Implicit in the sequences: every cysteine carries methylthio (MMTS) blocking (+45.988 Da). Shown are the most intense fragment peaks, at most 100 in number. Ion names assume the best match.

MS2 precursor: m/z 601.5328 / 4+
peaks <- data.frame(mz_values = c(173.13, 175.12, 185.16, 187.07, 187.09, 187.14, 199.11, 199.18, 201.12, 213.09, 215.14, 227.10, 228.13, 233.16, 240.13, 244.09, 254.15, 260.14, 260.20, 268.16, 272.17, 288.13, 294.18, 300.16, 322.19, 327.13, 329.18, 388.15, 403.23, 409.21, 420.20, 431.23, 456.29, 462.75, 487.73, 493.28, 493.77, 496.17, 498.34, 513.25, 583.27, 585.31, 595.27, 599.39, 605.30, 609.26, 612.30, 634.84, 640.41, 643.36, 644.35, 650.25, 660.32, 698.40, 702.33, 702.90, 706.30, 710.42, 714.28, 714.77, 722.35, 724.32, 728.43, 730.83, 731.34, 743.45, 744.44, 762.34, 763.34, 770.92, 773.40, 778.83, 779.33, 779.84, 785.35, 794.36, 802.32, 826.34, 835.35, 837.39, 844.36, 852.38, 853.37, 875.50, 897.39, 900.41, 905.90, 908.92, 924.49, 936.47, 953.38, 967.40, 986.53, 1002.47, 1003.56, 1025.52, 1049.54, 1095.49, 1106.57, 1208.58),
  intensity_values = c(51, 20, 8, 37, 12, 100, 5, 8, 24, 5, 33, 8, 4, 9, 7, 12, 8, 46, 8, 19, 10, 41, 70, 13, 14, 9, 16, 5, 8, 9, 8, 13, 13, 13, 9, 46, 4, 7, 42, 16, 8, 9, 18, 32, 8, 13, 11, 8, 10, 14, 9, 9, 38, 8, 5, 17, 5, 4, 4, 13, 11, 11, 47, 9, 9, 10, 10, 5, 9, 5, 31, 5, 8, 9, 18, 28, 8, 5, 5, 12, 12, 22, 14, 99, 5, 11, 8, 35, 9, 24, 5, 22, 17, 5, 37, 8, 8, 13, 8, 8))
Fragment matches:
187.07: b2
294.18: y2
300.16: b3
409.21: y3
595.27: y5
706.30: y6-H2O
724.32: y6
730.83: y12 2+
731.34: y12 2+ 13C
835.35: y7-H2O
852.38: y14 2+
900.41: y15-NH3 2+
908.92: y15 2+
967.40: y8
1095.49: y9
1208.58: y10
Rank 1: DAITWLNEHDIKNEEGEDFK
Confidence: almost certain
Modified residues: none; Elemental formula: C105H155N27O38; Calculated monoisotopic mass: 2402.1026 Da; Precursor error: -0.2 ppm; Explained intensity: 18%; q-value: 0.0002; From protein: Asparagine--tRNA ligase, cytoplasmic (DED81, P38707); Residues: 401-420; Species: Saccharomyces cerevisiae; Observed mass: 2402.102 Da; Residues the ladder does not order: D1-A2, T4-W5, N7-E8, H9-D10, N13-E14, G16-E17, F19-K20

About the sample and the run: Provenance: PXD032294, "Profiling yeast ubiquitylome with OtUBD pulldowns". Sample: Saccharomyces cerevisiae. Conditions of this sample: material: whole cell lysate, affinity pulldown eluate; medium: YPD; time: mid-exponential phase. Protease used: trypsin. Measured on Q Exactive.